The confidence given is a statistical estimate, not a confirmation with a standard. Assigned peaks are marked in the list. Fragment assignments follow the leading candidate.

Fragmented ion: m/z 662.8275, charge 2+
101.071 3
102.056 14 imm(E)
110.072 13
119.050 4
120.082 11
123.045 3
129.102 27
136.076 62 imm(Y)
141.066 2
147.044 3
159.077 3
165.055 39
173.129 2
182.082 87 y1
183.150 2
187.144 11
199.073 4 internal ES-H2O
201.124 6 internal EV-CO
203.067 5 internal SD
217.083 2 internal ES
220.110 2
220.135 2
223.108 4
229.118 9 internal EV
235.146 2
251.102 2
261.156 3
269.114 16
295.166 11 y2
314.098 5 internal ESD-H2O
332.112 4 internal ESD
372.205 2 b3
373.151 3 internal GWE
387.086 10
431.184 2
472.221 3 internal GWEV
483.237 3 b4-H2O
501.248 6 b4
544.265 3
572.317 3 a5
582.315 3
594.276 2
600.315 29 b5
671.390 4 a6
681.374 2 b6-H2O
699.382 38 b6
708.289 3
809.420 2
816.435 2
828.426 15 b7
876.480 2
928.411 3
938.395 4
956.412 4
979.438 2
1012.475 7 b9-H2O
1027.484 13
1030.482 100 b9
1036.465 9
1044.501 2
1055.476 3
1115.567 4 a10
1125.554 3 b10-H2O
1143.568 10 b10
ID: KGWEVVESDLY
Chance of being right: 99%
Modified residues: none
Elemental formula: C61H89N13O20
Monoisotopic mass: 1323.6347 Da
Precursor mass error: +4.3 ppm
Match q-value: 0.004
Measured neutral mass: 1323.640 Da

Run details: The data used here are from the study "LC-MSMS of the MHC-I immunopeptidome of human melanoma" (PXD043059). The biological material was derived from Homo sapiens. Sample conditions: extract: MHC class I immunoprecipitated peptides. Peptides analyzed as is, no protease digest. Mass spectrometer used: orbitrap.